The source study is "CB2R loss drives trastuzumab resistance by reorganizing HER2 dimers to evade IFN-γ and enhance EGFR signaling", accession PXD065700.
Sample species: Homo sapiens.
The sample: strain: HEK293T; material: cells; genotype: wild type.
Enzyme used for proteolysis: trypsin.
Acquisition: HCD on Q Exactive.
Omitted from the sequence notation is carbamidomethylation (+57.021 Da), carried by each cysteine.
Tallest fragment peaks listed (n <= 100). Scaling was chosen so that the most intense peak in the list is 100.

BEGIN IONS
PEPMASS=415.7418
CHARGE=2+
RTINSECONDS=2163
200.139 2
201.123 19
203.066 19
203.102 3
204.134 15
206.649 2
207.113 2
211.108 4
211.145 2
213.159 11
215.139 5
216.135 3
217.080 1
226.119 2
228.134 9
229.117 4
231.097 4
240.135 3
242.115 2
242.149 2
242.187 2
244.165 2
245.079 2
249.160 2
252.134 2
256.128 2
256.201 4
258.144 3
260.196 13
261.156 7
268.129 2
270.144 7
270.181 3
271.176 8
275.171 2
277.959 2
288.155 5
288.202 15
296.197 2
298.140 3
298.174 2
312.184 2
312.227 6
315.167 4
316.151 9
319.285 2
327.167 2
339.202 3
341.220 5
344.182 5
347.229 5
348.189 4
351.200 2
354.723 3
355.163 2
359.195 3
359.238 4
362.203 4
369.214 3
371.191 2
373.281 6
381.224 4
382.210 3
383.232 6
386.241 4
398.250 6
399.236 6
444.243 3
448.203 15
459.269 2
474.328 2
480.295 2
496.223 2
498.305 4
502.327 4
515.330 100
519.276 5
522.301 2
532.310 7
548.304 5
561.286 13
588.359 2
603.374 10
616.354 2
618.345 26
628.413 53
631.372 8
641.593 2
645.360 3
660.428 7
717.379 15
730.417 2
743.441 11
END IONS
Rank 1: SDIVQLR [0.90]
Mods: none
Chemical formula: C35H63N11O12
Calculated monoisotopic mass: 829.4658 Da
Share of listed intensity explained: 40%
Cleavages seen: 4 of 6
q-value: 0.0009
Source protein: Vigilin (HDLBP, Q00341)
Taxon: Homo sapiens
Observed mass: 829.469 Da
Residues whose order the peaks leave open: V4-Q5, L6-R7
Interpreted peaks: 288.202 [y2] | 515.330 [y4] | 628.413 [y5] | 743.441 [y6] | 203.066 [b2] | 316.151 [b3] | 271.176 [y2-17] | 398.250 [y3-18] | 399.236 [y3-17] | 498.305 [y4-17] | 298.140 [b3-18] | 288.155 [a3] | 341.220 [int. IVQ]